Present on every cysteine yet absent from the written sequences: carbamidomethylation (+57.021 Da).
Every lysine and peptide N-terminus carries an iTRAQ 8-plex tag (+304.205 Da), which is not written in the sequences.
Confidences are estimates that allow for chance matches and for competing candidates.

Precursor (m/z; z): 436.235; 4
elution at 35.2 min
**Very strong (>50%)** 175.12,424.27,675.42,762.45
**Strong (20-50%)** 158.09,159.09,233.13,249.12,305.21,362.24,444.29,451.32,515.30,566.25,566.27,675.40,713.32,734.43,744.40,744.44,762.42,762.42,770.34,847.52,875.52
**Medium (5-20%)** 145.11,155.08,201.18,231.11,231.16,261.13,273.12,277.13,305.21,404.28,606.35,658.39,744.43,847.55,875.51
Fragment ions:
175.12  y1
566.25  y4
713.32  y5
770.34  y6
231.16  b1²⁺
675.42  b3
762.45  b4
875.52  b5
515.30  b7²⁺
158.09  y1-NH3
273.12  y2-NH3
658.39  b3-NH3
744.43  b4-H2O
847.52  a5
155.08  int PG
305.21  whole tag
Sequence: RVDSIPGFEFDR
Est. probability: 99%
Intensity explained: 47% | Cleavages seen: 8 of 11 | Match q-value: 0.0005 | From protein: Peptidase M1 leukotriene A4 hydrolase/aminopeptidase C-terminal domain-containing protein (RNPEP, A0ABI7YND1)

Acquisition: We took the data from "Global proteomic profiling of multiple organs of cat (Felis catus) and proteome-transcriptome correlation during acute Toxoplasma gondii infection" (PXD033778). Sample organism: Felis catus. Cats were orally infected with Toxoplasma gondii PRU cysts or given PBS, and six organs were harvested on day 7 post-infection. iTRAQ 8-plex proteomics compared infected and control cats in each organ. Sample conditions: time: 7 days post-infection. The digesting enzyme was trypsin. Instrument used: TripleTOF 5600.